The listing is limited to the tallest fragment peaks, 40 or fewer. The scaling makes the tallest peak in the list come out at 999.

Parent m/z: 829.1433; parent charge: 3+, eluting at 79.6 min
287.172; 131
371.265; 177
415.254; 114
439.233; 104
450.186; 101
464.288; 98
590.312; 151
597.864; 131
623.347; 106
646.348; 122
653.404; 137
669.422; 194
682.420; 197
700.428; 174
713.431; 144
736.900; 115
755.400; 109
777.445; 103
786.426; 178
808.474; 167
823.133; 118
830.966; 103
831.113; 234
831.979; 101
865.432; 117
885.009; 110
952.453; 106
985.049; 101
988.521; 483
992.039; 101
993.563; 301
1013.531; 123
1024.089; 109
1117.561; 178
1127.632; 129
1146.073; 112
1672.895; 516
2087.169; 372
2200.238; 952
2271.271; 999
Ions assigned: 2271.271: y21, 2200.238: y20, 1672.895: y15, 988.521: y9, 2087.169: y19, 993.563: y18^2+, 682.420: b7-18, 786.426: y14^2+, 1117.561: y10, 700.428: b7, 590.312: y5, 1127.632: y21-17^2+, 823.133: prec-18^3+, 736.900: y13^2+, 415.254: LTSL internal, 777.445: y14-18^2+, 985.049: y18-17^2+
Best candidate: TLALTSLLTVNKLEGLEVENLSK
Confidence: 99%
Elemental formula: C110H193N27O37
Precursor error: +1.2 ppm
Explained intensity: 64%
Backbone bonds with an ion: 11 of 22
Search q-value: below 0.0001
Protein match: Xanthine dehydrogenase, molybdenum binding subunit apoprotein (Fjoh_4200, A5FC64)
Position in protein: 555-577
Species: Flavobacterium johnsoniae

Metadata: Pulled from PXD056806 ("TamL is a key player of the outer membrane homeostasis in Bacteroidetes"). Derived from Flavobacterium johnsoniae. Protein digestion was performed with trypsin. Acquired on timsTOF Pro.